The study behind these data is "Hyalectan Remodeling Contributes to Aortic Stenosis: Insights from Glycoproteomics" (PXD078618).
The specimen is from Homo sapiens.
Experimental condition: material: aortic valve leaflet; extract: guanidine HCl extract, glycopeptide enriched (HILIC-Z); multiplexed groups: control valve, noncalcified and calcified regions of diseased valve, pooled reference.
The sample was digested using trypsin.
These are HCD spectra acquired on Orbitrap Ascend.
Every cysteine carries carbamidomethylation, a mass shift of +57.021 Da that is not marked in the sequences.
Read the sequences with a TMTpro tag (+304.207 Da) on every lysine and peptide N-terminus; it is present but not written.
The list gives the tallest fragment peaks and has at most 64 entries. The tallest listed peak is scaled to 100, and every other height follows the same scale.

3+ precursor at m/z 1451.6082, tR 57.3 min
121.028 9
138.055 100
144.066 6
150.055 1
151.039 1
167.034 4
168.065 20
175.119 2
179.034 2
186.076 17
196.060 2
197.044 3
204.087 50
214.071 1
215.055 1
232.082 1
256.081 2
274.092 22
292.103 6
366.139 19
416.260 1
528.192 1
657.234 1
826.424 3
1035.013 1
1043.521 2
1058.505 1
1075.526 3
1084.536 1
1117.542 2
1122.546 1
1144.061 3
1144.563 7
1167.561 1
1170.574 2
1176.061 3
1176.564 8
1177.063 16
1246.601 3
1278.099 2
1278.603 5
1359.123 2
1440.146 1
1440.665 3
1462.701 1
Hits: unidentified